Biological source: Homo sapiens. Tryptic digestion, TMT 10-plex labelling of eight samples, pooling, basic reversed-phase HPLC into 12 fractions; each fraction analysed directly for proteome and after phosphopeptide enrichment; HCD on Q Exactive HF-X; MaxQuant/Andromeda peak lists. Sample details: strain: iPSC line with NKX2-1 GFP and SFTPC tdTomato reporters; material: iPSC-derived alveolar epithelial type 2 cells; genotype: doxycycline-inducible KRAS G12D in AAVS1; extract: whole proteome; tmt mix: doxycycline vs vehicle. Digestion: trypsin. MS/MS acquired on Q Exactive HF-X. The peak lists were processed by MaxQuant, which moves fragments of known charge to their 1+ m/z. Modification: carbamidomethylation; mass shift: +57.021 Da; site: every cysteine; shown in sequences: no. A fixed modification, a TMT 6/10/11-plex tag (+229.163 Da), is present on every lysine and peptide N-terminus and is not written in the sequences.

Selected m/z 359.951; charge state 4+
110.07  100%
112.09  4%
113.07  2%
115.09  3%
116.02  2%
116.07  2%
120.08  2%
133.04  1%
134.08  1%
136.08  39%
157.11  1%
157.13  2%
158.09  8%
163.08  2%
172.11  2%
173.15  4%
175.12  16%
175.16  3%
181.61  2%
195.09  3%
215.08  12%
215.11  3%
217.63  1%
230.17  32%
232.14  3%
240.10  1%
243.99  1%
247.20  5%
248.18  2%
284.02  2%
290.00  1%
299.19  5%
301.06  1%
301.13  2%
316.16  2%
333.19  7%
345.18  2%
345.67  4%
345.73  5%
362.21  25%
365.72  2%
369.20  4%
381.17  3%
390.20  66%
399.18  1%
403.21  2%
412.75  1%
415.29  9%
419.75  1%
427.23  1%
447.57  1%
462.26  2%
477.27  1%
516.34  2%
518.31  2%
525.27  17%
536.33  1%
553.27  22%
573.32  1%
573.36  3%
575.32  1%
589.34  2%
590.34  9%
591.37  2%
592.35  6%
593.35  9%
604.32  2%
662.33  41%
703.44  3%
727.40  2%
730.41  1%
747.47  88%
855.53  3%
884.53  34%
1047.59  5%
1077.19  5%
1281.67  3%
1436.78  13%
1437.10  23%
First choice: CYHGKTGR - 0.99
Mods: only the fixed ones | Calculated mass: 1435.7760 Da | Bonds covered: 7 of 7 | Source protein: Large ribosomal subunit protein eL21 (RPL21, P46778) | Position in protein: 56-63 | Protein's organism: Homo sapiens | Residues the ladder does not order: none
Peak identities: 110.07 = immonium H, 112.09 = immonium R-17, 133.04 = immonium C(cam), 136.08 = immonium Y, 157.11 = y1-18, 158.09 = y1-17, 175.12 = y1, 195.09 = int HG, 215.11 = y2-17, 230.17 = whole tag, 232.14 = y2, 301.13 = int YH, 316.16 = y3-17, 333.19 = y3, 345.67 = b3^2, 345.73 = y4^2, 362.21 = a1, 365.72 = y5-17^2, 390.20 = b1, 415.29 = int GK, 516.34 = int GKT, 525.27 = a2, 553.27 = b2, 573.36 = int GKTG, 662.33 = a3, 747.47 = y5, 884.53 = y6, 1047.59 = y7, 1436.78 = prec